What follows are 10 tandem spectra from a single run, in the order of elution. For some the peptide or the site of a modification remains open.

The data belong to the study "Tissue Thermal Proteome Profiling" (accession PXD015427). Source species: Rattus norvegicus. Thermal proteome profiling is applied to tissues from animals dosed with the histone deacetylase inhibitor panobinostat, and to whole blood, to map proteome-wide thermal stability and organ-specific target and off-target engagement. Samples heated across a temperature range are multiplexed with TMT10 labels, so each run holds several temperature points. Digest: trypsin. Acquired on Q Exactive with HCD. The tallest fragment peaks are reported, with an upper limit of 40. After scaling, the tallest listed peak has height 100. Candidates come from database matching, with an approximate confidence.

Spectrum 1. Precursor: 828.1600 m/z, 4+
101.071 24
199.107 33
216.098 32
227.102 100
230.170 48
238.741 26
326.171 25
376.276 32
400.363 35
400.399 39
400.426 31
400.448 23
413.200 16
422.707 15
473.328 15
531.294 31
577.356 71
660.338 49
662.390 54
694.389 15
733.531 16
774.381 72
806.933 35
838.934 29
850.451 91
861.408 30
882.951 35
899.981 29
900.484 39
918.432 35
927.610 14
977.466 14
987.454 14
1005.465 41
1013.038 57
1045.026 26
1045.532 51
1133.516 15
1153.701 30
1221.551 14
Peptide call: (tmt)-ATEENSGSQSPEVSSSDSM(ox)PEGHK(tmt)K(tmt) as its M+1 isotope - 0.99
Taxon: Rattus norvegicus
Annotation: 376.276 is y(1), 733.531 is y(2), 927.610 is y(4), 1153.701 is y(6), 577.356 is y(6)++, 694.389 is y(8)++, 838.934 is y(11)++, 1045.026 is y(15)++, 531.294 is b(3), 660.338 is b(4), 774.381 is b(5), 861.408 is b(6), 918.432 is b(7), 1005.465 is b(8), 1133.516 is b(9), 662.390 is y(8)-CH4SO++, 806.933 is y(11)-CH4SO++, 1013.038 is y(15)-CH4SO++, 987.454 is b(8)-H2O, 977.466 is a(8), 326.171 is PEV internal, 413.200 is SPEV internal, 101.071 is imm(Q), 230.170 is cleaved tag, 1045.532 is y(15)++ 13C

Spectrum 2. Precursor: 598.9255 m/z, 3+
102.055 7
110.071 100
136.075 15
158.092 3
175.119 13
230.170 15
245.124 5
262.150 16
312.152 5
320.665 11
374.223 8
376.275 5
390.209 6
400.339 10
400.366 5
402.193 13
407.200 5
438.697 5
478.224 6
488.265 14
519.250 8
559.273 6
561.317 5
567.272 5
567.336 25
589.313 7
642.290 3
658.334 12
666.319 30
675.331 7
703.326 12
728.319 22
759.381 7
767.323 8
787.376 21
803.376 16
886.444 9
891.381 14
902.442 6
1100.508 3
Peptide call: (tmt)-MM(ox)N(deam)GSHYSYSESR - 0.55; else something unlisted - 0.45
Annotation: 175.119 is y(1), 262.150 is y(2), 478.224 is y(4), 728.319 is y(6), 891.381 is y(7), 767.323 is b(5), 158.092 is y(1)-NH3, 245.124 is y(2)-NH3, 559.273 is b(3)-CH4SO, 703.326 is b(5)-CH4SO, 102.055 is imm(E), 110.071 is imm(H), 136.075 is imm(Y), 230.170 is cleaved tag

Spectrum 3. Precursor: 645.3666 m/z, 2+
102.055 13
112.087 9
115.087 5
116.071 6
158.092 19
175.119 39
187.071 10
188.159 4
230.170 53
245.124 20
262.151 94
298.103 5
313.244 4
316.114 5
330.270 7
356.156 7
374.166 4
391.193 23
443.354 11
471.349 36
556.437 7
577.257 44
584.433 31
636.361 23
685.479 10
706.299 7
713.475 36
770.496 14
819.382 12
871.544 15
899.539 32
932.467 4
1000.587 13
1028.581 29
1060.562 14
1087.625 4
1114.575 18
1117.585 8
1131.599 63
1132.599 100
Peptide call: (tmt)-KLLEGEESR - 0.55; else K(tmt)LLEGEESR - 0.40
Annotation, assuming the first: 175.119 is y(1), 262.151 is y(2), 391.193 is y(3), 577.257 is y(5), 706.299 is y(6), 819.382 is y(7), 932.467 is y(8), 471.349 is b(2), 584.433 is b(3), 713.475 is b(4), 770.496 is b(5), 899.539 is b(6), 1028.581 is b(7), 158.092 is y(1)-NH3, 245.124 is y(2)-NH3, 374.166 is y(3)-NH3, 330.270 is a(1), 443.354 is a(2), 556.437 is a(3), 685.479 is a(4), 871.544 is a(6), 1000.587 is a(7), 636.361 is p-H2O++, 187.071 is EG internal, 298.103 is EGE-H2O internal, 316.114 is EGE internal, 102.055 is imm(E), 112.087 is imm(R-NH3), 230.170 is cleaved tag

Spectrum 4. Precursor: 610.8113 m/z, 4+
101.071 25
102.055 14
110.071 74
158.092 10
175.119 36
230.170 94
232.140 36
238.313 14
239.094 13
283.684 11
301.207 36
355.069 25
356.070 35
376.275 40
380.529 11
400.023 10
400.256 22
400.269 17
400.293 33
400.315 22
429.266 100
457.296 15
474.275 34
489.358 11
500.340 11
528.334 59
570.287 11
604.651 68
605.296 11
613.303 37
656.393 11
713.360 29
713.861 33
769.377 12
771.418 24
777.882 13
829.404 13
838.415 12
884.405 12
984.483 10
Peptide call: (tmt)-AQVQDNESLSHLNREQEGR as its M+1 isotope - 0.99
Taxon: Rattus norvegicus
Annotation: 175.119 is y(1), 232.140 is y(2), 613.303 is y(10)++, 713.360 is y(12)++, 777.882 is y(13)++, 301.207 is b(1), 429.266 is b(2), 528.334 is b(3), 656.393 is b(4), 771.418 is b(5), 158.092 is y(1)-NH3, 984.483 is y(8)-NH3, 769.377 is y(13)-NH3++, 500.340 is a(3), 101.071 is imm(Q), 102.055 is imm(E), 110.071 is imm(H), 230.170 is cleaved tag, 713.861 is y(12)++ 13C

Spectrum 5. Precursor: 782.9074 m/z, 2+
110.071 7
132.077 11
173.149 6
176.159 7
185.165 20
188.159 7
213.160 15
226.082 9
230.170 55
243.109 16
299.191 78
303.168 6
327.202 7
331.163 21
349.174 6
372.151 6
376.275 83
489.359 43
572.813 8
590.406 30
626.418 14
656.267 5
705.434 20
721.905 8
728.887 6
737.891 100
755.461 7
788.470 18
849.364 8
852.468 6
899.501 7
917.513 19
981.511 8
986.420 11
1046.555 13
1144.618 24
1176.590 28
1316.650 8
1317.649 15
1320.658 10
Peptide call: VLNQEEM(ox)DTIK(tmt) - 0.99
Error: -0.9 ppm; Taxon: Rattus norvegicus
Annotation: 376.275 is y(1), 489.359 is y(2), 590.406 is y(3), 705.434 is y(4), 852.468 is y(5), 981.511 is y(6), 213.160 is b(2), 327.202 is b(3), 788.470 is y(5)-CH4SO, 917.513 is y(6)-CH4SO, 1046.555 is y(7)-CH4SO, 185.165 is a(2), 372.151 is NQE internal, 230.170 is cleaved tag

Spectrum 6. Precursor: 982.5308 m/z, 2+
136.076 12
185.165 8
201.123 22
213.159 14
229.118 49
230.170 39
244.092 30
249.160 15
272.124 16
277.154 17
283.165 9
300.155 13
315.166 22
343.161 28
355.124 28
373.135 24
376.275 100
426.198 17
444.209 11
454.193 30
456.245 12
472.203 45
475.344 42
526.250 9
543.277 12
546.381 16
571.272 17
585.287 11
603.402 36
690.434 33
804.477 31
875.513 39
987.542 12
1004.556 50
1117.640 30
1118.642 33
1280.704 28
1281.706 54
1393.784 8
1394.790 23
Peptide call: VEAGDVIYIEANSGAVK(tmt) - 0.99
Error: +0.3 ppm
Annotation: 376.275 is y(1), 475.344 is y(2), 546.381 is y(3), 603.402 is y(4), 690.434 is y(5), 804.477 is y(6), 875.513 is y(7), 1004.556 is y(8), 1117.640 is y(9), 1280.704 is y(10), 1393.784 is y(11), 229.118 is b(2), 300.155 is b(3), 472.203 is b(5), 571.272 is b(6), 454.193 is b(5)-H2O, 201.123 is a(2), 444.209 is a(5), 543.277 is a(6), 185.165 is VI-CO internal, 213.159 is VI internal, 244.092 is AGD internal, 249.160 is IY-CO internal, 272.124 is GDV internal, 277.154 is IY internal, 315.166 is SGAV internal, 343.161 is AGDV internal, 373.135 is EAGD internal, 136.076 is imm(Y), 230.170 is cleaved tag, 1118.642 is y(9) 13C

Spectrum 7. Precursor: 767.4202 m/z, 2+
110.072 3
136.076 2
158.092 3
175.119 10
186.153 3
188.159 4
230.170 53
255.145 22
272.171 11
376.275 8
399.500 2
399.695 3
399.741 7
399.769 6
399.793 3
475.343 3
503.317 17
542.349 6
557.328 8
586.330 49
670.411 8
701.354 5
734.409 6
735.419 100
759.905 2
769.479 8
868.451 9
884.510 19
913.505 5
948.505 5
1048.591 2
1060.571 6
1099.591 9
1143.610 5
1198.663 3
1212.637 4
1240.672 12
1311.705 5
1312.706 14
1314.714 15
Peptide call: (tmt)-PM(ox)FIVN(deam)TNVPR - 0.95; else (tmt)-P(ox)MFIVN(deam)TNVPR - 0.05
Error: +2.3 ppm
Annotation, assuming the first: 175.119 is y(1), 272.171 is y(2), 586.330 is y(5), 701.354 is y(6), 913.505 is y(8), 1060.571 is y(9), 734.409 is b(4), 948.505 is b(6), 158.092 is y(1)-NH3, 255.145 is y(2)-NH3, 1143.610 is y(10)-CH4SO, 557.328 is b(3)-CH4SO, 670.411 is b(4)-CH4SO, 769.479 is b(5)-CH4SO, 884.510 is b(6)-CH4SO, 1099.591 is b(8)-CH4SO, 1198.663 is b(9)-CH4SO, 735.419 is p-CH4SO++, 230.170 is cleaved tag

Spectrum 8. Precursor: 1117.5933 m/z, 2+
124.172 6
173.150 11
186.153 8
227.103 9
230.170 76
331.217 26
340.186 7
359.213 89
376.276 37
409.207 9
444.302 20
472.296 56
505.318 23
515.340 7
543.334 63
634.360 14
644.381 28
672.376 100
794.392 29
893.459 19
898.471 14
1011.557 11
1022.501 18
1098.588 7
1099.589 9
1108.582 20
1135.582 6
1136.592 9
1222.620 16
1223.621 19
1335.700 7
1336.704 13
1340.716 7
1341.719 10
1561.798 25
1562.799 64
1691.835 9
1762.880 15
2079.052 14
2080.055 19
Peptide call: (tmt)-EIAEPELSIEVC(cam)EEK(tmt) as its M+1 isotope - 0.99
Taxon: Rattus norvegicus
Annotation: 376.276 is y(1), 505.318 is y(2), 634.360 is y(3), 794.392 is y(4), 893.459 is y(5), 1022.501 is y(6), 1135.582 is y(7), 1222.620 is y(8), 1335.700 is y(9), 1561.798 is y(11), 359.213 is b(1), 472.296 is b(2), 543.334 is b(3), 672.376 is b(4), 898.471 is b(6), 1011.557 is b(7), 1098.588 is b(8), 1340.716 is b(10), 331.217 is a(1), 444.302 is a(2), 515.340 is a(3), 644.381 is a(4), 1108.582 is p-NH3++, 227.103 is EP internal, 340.186 is PEL internal, 230.170 is cleaved tag, 1099.589 is b(8) 13C, 1136.592 is y(7) 13C, 1223.621 is y(8) 13C, 1336.704 is y(9) 13C, 1341.719 is b(10) 13C, 1562.799 is y(11) 13C

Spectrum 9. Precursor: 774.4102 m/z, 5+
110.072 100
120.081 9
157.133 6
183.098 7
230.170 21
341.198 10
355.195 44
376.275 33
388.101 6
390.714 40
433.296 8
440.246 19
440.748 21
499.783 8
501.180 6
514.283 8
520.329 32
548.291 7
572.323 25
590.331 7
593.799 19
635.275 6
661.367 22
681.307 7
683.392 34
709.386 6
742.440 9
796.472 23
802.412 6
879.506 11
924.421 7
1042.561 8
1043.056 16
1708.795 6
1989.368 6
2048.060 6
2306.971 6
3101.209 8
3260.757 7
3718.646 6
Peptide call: (tmt)-DNLHAVFC(cam)LAENAVGPNATRPDDIHLLYSGK(tmt) as its M+2 isotope - 0.85; else something unlisted - 0.15
Taxon: Rattus norvegicus
Annotation: 376.275 is y(1), 433.296 is y(2), 520.329 is y(3), 683.392 is y(4), 796.472 is y(5), 572.323 is b(3), 709.386 is b(4), 355.195 is b(4)++, 390.714 is b(5)++, 440.246 is b(6)++, 593.799 is b(8)++, 110.072 is imm(H), 120.081 is imm(F), 230.170 is cleaved tag, 440.748 is b(6)++ 13C

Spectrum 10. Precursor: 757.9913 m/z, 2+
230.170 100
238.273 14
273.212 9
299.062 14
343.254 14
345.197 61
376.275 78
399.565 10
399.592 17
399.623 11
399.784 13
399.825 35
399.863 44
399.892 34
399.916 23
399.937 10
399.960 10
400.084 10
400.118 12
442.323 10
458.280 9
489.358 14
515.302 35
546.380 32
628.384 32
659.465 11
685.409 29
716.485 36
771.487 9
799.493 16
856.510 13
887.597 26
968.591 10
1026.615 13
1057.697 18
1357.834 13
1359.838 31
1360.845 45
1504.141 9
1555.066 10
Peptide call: (tmt)-DLGLGLGLGLK(tmt) as its M+1 isotope - 0.99
Taxon: Rattus norvegicus
Annotation: 376.275 is y(1), 489.358 is y(2), 546.380 is y(3), 659.465 is y(4), 716.485 is y(5), 345.197 is b(1), 458.280 is b(2), 515.302 is b(3), 628.384 is b(4), 685.409 is b(5), 968.591 is b(8), 230.170 is cleaved tag